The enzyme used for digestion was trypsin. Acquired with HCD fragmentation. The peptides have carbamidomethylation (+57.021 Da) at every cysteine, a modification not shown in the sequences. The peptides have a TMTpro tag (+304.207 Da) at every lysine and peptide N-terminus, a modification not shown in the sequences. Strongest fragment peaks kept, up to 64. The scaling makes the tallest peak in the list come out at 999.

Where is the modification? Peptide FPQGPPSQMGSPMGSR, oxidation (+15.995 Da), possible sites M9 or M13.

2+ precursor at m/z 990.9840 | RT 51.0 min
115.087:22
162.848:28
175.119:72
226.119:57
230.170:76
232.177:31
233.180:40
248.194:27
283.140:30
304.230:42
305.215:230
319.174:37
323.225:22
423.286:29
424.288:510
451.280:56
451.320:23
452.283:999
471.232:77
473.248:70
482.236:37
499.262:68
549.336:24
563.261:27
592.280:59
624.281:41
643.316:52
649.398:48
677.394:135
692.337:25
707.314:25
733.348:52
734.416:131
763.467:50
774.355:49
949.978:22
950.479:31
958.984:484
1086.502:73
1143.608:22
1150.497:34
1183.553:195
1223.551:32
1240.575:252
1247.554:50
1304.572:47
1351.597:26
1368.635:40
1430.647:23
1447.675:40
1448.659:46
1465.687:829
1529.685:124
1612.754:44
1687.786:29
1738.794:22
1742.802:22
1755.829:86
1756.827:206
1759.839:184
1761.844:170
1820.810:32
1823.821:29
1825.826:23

Placement on M13 fits y5 at 563.261 and y7 at 707.314; placement on M9 does not. Localized to M13: FPQGPPSQMGSPM[+15.9949]GSR.

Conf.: almost certain, 99%
Peaks accounted for: 175.119 y1, 283.140 int(PQG), 305.215 tag ion, 319.174 y3, 424.288 a1, 452.283 b1, 499.262 y5-CH4SO, 549.336 b2, 563.261 y5, 592.280 y12-CH4SO^2, 624.281 y12^2, 643.316 y7-CH4SO, 649.398 a3, 677.394 b3, 707.314 y7, 734.416 b4, 774.355 y8-CH4SO, 958.984 parent-CH4SO^2, 1086.502 y11-CH4SO, 1143.608 b8, 1150.497 y11, 1183.553 y12-CH4SO, 1240.575 y13-CH4SO, 1247.554 y12, 1304.572 y13, 1368.635 y14-CH4SO, 1465.687 y15-CH4SO, 1529.685 y15